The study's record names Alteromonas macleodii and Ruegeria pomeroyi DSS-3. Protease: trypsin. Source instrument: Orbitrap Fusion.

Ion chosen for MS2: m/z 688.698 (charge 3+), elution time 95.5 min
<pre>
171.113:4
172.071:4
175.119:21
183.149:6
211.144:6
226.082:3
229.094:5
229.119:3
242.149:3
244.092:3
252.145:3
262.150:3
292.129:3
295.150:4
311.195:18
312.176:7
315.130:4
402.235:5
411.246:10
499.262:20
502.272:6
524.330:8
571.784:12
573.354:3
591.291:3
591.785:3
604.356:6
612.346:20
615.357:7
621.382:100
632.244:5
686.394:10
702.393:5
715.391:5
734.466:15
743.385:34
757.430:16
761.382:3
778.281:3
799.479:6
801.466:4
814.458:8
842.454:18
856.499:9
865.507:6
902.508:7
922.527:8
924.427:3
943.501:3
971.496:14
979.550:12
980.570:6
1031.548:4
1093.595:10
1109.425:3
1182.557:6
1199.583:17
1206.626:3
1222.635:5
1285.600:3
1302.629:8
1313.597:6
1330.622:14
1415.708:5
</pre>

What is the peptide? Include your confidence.
* RLNDIMVENGGMIPLVHR, probability 0.99

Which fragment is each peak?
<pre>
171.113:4 none
172.071:4 int NG
175.119:21 y1
183.149:6 int IP-28
211.144:6 int IP
226.082:3 int EN-18
229.094:5 int NGG
229.119:3 int DI
242.149:3 none
244.092:3 int EN
252.145:3 none
262.150:3 none
292.129:3 none
295.150:4 y2-17
311.195:18 y5^2+
312.176:7 y2
315.130:4 none
402.235:5 none
411.246:10 y3
499.262:20 b4
502.272:6 none
524.330:8 y4
571.784:12 b10^2+
573.354:3 none
591.291:3 b11-18^2+
591.785:3 b11-17^2+
604.356:6 y5-17
612.346:20 b5
615.357:7 none
621.382:100 y5
632.244:5 none
686.394:10 none
702.393:5 none
715.391:5 a6
734.466:15 y6
743.385:34 b6
757.430:16 none
761.382:3 none
778.281:3 none
799.479:6 none
801.466:4 none
814.458:8 a7
842.454:18 b7
856.499:9 none
865.507:6 y7
902.508:7 none
922.527:8 y8
924.427:3 none
943.501:3 a8
971.496:14 b8
979.550:12 y9
980.570:6 none
1031.548:4 none
1093.595:10 y10
1109.425:3 none
1182.557:6 b11-17
1199.583:17 b11
1206.626:3 none
1222.635:5 y11
1285.600:3 none
1302.629:8 a12
1313.597:6 b12-17
1330.622:14 b12
1415.708:5 none
</pre>

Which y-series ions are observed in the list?
y1, y2, y3, y4, y5, y6, y7, y8, y9, y10 and y11.